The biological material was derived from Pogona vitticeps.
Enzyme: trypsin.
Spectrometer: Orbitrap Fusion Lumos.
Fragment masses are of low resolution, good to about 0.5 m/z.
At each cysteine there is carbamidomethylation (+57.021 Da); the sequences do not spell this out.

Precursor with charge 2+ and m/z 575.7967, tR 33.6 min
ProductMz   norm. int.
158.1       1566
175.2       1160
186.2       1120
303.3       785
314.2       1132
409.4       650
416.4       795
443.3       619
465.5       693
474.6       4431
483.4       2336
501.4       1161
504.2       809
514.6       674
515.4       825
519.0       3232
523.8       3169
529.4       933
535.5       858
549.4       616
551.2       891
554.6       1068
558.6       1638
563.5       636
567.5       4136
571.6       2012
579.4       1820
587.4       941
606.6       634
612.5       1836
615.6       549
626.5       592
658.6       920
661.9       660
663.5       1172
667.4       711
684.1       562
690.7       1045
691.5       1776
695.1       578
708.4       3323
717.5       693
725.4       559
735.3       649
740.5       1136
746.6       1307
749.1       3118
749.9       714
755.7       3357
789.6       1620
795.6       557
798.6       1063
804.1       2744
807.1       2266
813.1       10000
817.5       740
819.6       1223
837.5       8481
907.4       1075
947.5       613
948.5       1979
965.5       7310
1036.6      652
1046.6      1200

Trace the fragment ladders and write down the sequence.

Precursor m/z = 575.7967, charge = 2+, neutral mass = 1149.579 Da.

The y series is read from the C-terminus and starts from water plus a proton (19.018):
y1 175.2: +156.2 = R
y2 303.3: +128.1 = K/Q
y3 416.4: +113.1 = L/I
y4 579.4: +163.0 = Y
y5 708.4: +129.0 = E
y6 837.5: +129.1 = E
y7 965.5: +128.0 = K/Q
y8 1036.6: +71.1 = A
Delta mass, final y ion to intact peptide (MH+): 114.0 = N

Start at 1.007 (a proton) and follow the b series from the N-terminus:
b2 186.2: +185.2 = a gap (could be A + N, or G + K/Q, in either order)
b3 314.2: +128.0 = K/Q
b4 443.3: +129.1 = E
b6 735.3: +292.0 = a gap (could be E + Y, in either order)
How far from the last b ion to MH+ minus water? 397.3 = an open gap

Peptide matched to the spectrum: NAQEEYIKR, computed mass 1149.578 Da. The ladders do not distinguish L from I or K from Q.

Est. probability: 0.99
Identified fragments: 158.1 = a2 or y1-NH3, 175.2 = y1, 186.2 = b2, 303.3 = y2, 314.2 = b3, 416.4 = y3, 443.3 = b4, 483.4 = y7²⁺, 519.0 = y8²⁺, 579.4 = y4, 708.4 = y5, 717.5 = b6-H2O, 735.3 = b6, 819.6 = y6-H2O, 837.5 = y6, 947.5 = y7-H2O, 948.5 = y7-NH3 or a8, 965.5 = y7, 1036.6 = y8